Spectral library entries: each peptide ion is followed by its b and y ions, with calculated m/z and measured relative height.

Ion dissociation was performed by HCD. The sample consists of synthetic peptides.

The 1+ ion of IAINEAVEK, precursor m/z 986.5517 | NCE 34
147.113 : 19.6 y1; 185.128 : 47.2 b2; 276.155 : 43.3 y2; 298.213 : 19.7 b3; 375.224 : 55.1 y3
412.255 : 23.9 b4; 446.261 : 100.0 y4; 541.298 : 45.4 b5; 575.304 : 52.1 y5; 612.335 : 62.5 b6
689.346 : 69.4 y6; 711.404 : 19.1 b7; 802.430 : 39.7 y7; 840.446 : 4.6 b8; 873.468 : 19.7 y8

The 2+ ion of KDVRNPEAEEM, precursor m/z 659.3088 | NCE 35
150.058 : 100.0 y1; 244.129 : 21.0 b2; 279.101 : 19.1 y2; 307.174 : 4.4 b5^2+; 343.198 : 4.9 b3
355.701 : 6.4 b6^2+; 408.144 : 4.9 y3; 420.222 : 45.3 b7^2+; 455.741 : 60.8 b8^2+; 479.181 : 2.5 y4
499.299 : 19.6 b4; 520.262 : 85.9 b9^2+; 584.783 : 57.0 b10^2+; 595.261 : 8.4 y10^2+; 613.342 : 38.4 b5
705.276 : 10.0 y6; 710.394 : 3.5 b6; 839.437 : 50.8 b7; 910.474 : 37.6 b8; 975.420 : 8.9 y8
1039.517 : 58.7 b9; 1074.488 : 15.9 y9; 1168.559 : 14.3 b10; 1189.515 : 18.3 y10